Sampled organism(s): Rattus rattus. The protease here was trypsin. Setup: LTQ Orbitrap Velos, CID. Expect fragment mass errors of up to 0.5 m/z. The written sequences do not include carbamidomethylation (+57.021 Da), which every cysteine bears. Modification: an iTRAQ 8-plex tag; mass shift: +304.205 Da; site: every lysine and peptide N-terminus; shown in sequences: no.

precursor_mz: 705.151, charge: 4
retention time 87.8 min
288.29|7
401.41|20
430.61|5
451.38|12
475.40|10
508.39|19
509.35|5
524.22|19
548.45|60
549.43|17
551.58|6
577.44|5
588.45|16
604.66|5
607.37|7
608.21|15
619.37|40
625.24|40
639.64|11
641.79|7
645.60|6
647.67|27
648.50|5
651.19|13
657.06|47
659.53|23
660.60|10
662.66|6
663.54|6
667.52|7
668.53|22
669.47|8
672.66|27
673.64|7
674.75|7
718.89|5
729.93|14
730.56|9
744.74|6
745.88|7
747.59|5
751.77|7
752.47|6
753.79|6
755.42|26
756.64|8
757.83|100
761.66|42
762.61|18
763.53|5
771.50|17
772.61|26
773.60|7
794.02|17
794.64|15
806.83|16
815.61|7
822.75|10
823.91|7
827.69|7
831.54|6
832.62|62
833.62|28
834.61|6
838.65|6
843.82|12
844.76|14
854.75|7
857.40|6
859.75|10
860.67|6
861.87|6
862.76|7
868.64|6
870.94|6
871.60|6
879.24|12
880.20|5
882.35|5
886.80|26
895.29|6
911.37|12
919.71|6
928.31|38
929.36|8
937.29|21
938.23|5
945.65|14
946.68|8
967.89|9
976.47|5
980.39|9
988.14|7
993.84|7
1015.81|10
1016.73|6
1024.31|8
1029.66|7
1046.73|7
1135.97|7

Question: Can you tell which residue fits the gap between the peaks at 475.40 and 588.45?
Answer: Here the gap is 113.05, a match for leucine or isoleucine (L/I) with its residue mass of 113.08.

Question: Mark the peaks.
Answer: y2 +LR 288.29; y3 +I 401.41; y4 +F 548.45; y5 +V 647.67; y6 +N 761.66; y7 +A 832.62; y8 +L 945.65; y9 +T 1046.73; y17 2+ 988.14; b2 +GL 475.40; b3 +L 588.45; b5 +RV 843.82; b9 2+ 672.66; b12 2+ +DQG 822.75; b13 2+ +Q 886.80; b14 2+ +T 937.29; b14-H2O 2+ 928.31; y4 isotope 549.43; y5 isotope 648.50; y6 isotope 762.61; y7 isotope 833.62; y8 isotope 946.68

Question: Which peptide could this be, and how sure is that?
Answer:
1) GLLRVEELEDQGQTLANVFILR - 99%

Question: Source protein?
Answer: Ephexin-1 (Ngef, Q5BKC9, Rattus norvegicus), residues 537 to 558.